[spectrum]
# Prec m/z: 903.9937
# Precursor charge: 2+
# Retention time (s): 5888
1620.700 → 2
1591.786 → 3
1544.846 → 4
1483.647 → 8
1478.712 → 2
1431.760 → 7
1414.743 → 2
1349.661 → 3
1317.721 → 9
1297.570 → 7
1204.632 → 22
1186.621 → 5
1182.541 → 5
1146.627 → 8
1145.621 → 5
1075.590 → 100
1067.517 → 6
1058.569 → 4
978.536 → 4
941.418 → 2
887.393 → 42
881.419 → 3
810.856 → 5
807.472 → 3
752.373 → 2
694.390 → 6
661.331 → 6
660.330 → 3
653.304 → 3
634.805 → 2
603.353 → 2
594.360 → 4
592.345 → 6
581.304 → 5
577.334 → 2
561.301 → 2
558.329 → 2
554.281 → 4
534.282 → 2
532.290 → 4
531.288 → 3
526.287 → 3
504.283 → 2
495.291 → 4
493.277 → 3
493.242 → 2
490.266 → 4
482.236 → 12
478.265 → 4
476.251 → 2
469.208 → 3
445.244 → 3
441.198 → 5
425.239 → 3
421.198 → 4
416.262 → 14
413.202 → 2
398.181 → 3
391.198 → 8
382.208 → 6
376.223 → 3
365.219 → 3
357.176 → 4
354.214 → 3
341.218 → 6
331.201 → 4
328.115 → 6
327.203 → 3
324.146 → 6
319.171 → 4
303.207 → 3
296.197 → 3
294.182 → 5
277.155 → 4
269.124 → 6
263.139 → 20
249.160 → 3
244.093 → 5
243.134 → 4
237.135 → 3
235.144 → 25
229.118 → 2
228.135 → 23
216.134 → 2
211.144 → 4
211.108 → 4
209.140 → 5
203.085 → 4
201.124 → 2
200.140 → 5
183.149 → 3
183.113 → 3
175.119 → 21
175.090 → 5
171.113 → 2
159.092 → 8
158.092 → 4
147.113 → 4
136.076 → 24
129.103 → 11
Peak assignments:
- 175.119: y(1)
- 319.171: y(3)
- 482.236: y(4)
- 581.304: y(5)
- 694.390: y(6)
- 807.472: y(7)
- 978.536: y(9)
- 1075.590: y(10)
- 1204.632: y(11)
- 1317.721: y(12)
- 1431.760: y(13)
- 1544.846: y(14)
- 263.139: b(2)
- 376.223: b(3)
- 490.266: b(4)
- 603.353: b(5)
- 158.092: y(1)-NH3
- 1058.569: y(10)-NH3
- 1186.621: y(11)-H2O
- 1414.743: y(13)-NH3
- 235.144: a(2)
- 200.140: internal-LN-CO
- 228.135: internal-LN
- 243.134: internal-LE
- 249.160: internal-YL-CO
- 269.124: internal-PGN
- 277.155: internal-YL
- 341.218: internal-LNL
- 357.176: internal-NLE
- 382.208: internal-PGNI
- 391.198: internal-YLN
- 495.291: internal-PGNIL
- 504.283: internal-YLNL
- 594.360: internal-PGNILV
- 136.076: Y immonium
Candidate: VYLNLEPGNILVYSGR
Match confidence: 99%
Mods: none; Bond coverage: 12 of 15; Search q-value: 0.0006; Order taken from the database: V1-Y2, G8-N9, S14-G15

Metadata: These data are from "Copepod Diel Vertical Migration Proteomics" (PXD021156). Recorded for this sample: organism: Pleuromamma xiphias; material: whole body (single copepod); setting: open ocean, subtropical Atlantic, plankton tow. Digestion: trypsin. Acquisition: HCD on Q Exactive.